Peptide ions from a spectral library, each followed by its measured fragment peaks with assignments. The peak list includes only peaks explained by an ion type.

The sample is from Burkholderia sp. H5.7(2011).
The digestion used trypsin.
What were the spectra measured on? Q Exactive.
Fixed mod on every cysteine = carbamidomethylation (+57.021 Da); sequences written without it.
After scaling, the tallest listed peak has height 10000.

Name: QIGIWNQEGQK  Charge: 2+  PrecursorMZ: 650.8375
101.071  1399 a1
129.103  2334 y1-H2O
130.086  1190 y1-NH3
147.113  2458 y1
159.091  2020 imm W
214.155  10000 a2
224.139  1744 b2-H2O
225.123  1038 b2-NH3
242.149  2202 b2
258.144  417 y2-NH3
275.171  316 y2
281.160  1444 b3-H2O
282.144  479 b3-NH3
299.171  1876 b3
301.129  421 internal WN
332.192  2688 y3
394.242  1069 b4-H2O
395.232  927 b4-NH3
429.185  434 internal WNQ
436.699  853 y7-NH3++
443.225  451 y4-H2O
461.236  2253 y4
558.230  367 internal WNQE
572.266  1370 y5-NH3
581.304  1300 b5-NH3
589.289  1093 y5
641.832  3979 precursor-H2O++
686.309  829 y6-NH3
703.337  4702 y6
872.381  1326 y7-NH3
889.414  8867 y7
951.463  352 b8-H2O
952.448  332 b8-NH3
1002.494  480 y8
1009.477  324 b9-NH3
1042.495  363 y9-NH3
1059.522  6602 y9
Reliability: 99%

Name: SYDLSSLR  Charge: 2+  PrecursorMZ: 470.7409
86.097  1215 imm L/I
88.040  368 imm D
136.075  1747 imm Y
158.092  226 y1-NH3
173.128  251 internal LS-CO
175.119  1156 y1
201.123  406 internal LS
223.107  10000 a2
251.102  1252 b2
271.177  237 y2-NH3
279.097  508 internal YD
358.208  222 y3-NH3
366.129  1144 b3
375.235  517 y3
445.240  200 y4-NH3
462.267  2036 y4
575.350  2598 y5
672.367  333 y6-H2O
690.377  5884 y6
Reliability: 99%